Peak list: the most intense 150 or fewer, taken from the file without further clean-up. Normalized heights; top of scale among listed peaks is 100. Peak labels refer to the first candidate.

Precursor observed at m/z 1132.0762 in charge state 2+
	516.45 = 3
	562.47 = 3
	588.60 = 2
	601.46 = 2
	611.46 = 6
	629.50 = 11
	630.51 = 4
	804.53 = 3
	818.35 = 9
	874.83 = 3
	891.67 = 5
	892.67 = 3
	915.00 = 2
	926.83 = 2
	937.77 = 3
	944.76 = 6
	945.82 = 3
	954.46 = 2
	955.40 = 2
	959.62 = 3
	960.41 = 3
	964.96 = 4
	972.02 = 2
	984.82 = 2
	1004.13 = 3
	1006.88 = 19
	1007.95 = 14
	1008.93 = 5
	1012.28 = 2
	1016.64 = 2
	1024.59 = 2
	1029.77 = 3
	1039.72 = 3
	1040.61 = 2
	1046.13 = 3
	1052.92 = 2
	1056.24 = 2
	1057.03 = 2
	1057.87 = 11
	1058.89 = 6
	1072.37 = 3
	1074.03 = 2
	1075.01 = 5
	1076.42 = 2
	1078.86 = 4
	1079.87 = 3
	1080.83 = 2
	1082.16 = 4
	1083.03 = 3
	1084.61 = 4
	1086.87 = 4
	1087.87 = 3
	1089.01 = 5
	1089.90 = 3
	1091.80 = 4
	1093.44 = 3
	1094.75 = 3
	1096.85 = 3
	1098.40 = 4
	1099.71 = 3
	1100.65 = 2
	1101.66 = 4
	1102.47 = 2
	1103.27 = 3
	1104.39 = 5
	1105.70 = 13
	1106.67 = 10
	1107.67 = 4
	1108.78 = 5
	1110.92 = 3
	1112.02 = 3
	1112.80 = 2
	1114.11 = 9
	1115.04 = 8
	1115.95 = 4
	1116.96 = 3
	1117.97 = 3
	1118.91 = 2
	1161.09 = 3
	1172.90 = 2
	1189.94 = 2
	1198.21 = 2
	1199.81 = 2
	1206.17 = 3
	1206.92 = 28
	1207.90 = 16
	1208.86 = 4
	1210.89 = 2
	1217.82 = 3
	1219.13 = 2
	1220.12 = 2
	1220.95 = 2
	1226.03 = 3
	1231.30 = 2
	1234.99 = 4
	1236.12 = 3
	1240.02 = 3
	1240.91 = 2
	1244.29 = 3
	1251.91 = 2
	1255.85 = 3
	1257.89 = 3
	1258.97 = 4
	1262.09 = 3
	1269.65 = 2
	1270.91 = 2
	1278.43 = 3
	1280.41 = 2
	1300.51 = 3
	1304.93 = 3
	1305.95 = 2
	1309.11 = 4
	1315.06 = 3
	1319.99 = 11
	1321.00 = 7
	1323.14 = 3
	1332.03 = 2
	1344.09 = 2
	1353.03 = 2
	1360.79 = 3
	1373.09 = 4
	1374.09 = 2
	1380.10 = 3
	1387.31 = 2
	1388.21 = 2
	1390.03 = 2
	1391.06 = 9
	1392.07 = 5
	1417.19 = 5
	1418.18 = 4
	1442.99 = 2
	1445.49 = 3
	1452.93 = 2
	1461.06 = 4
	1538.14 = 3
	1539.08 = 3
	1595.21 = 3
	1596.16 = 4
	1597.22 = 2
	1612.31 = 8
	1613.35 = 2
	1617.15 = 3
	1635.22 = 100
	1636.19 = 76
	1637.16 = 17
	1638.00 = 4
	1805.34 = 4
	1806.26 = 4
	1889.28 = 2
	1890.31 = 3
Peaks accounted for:
y6 588.60
y9 +SSE 891.67
y10 +D 1006.88
y11 +V 1105.70
y12 +T 1206.92
y13 +I 1319.99
y14 +A 1391.06
y15 +F 1538.14
y16 +P 1635.22
y16 2+ 818.35
b5 516.45
b6 +I 629.50
b9 +PFA 944.76
b10 +I 1057.87
b12 +TV 1257.89
b19 1889.28
y16-H2O 1617.15
b9-H2O 926.83
b12-H2O 1240.02
b6 isotope 630.51
y9 isotope 892.67
b9 isotope 945.82
y10 isotope 1007.95
b10 isotope 1058.89
y11 isotope 1106.67
y12 isotope 1207.90
b12-H2O isotope 1240.91
y13 isotope 1321.00
y14 isotope 1392.07
y15 isotope 1539.08
y16 isotope 1636.19
b19 isotope 1890.31
Peptide candidates:
- TDEIGIPFAITVDSSEGGVTVR, 0.99
Matched intensity: 51%
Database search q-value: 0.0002
Neutral mass: 2262.138 Da

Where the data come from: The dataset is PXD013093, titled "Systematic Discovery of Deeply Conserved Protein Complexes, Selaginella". Sample source (organism): Selaginella moellendorffii. Sample details: run type: fraction series; material: green tissue; extract: native protein extract, size exclusion chromatography; fraction: SEC fraction 23. The sample was digested using trypsin. These spectra were measured on Orbitrap Fusion Lumos. Low-resolution MS/MS; allow 0.5 m/z on fragment masses.